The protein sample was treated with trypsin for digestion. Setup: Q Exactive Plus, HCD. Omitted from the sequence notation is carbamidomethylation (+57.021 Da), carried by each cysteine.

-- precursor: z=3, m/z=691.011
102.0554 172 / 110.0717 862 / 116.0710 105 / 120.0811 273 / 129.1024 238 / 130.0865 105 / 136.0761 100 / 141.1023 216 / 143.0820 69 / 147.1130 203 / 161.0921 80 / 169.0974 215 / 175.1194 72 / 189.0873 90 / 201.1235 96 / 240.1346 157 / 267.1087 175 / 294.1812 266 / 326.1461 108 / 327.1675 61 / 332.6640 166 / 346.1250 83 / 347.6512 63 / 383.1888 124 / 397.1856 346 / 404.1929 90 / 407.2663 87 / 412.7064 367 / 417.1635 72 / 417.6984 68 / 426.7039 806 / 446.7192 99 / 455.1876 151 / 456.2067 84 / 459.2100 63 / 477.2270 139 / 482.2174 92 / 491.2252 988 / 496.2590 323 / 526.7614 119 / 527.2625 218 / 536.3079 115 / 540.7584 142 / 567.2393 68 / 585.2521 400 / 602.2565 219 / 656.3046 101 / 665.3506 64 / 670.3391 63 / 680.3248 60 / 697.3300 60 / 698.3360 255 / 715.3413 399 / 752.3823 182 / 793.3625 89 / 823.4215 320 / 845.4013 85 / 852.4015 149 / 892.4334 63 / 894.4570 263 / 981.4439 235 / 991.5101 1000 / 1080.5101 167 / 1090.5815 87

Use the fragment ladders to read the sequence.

Precursor m/z = 691.011, charge = 3+, neutral mass = 2070.011 Da.

The y series is read from the C-terminus and starts from water plus a proton (19.018):
y1 147.1130: +128.0952 = K
y2 294.1812: +147.0682 = F
y3 407.2663: +113.0851 = L/I
y4 536.3079: +129.0416 = E
y5 665.3506: +129.0427 = E
y6 752.3823: +87.0317 = S
y7 823.4215: +71.0392 = A
y8 894.4570: +71.0355 = A
y9 991.5101: +97.0531 = P
y10 1090.5815: +99.0714 = V
Gap between the last y ion and the whole peptide (MH+): 980.44 = a gap, left open

The b ladder begins at 1.007 (a proton) and is read from the N-terminus:
b2 189.0873: +188.0800 = a gap, perhaps G + M, or S + T
b3 326.1461: +137.0588 = H
b4 455.1876: +129.0415 = E
b5 602.2565: +147.0689 = F
b6 715.3413: +113.0848 = L/I
b7 852.4015: +137.0602 = H
b8 981.4439: +129.0424 = E
b9 1080.5101: +99.0662 = V

From these steps alone: <188.0800>HEFLHEVPAASEELFK. L = Leu or Ile.

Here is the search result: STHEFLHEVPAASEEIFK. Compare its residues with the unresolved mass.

188.0800 Da is ST, whose residues add up to 188.080.
Its calculated mass is 2070.006 Da, and the precursor gives 2070.011.

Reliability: 99%
Ions assigned:
102.0554,E immonium
110.0717,H immonium
120.0811,F immonium
129.1024,y1-H2O
130.0865,y1-NH3
141.1023,int(PA-CO)
143.0820,int(AA)
147.1130,y1
161.0921,a2
169.0974,int(PA)
189.0873,b2
240.1346,int(PAA)
267.1087,int(HE)
294.1812,y2
326.1461,b3
327.1675,int(PAAS)
346.1250,int(SEE)
407.2663,y3
417.1635,int(ASEE)
417.6984,b7-H2O^2
426.7039,b7^2
455.1876,b4
456.2067,int(PAASE)
459.2100,int(SEEI)
482.2174,b8-H2O^2
491.2252,b8^2
496.2590,y9^2
527.2625,int(HEFL)
536.3079,y4
540.7584,b9^2
585.2521,int(PAASEE)
602.2565,b5
665.3506,y5
697.3300,b6-H2O
715.3413,b6
752.3823,y6
823.4215,y7
852.4015,b7
894.4570,y8
981.4439,b8
991.5101,y9
1080.5101,b9
1090.5815,y10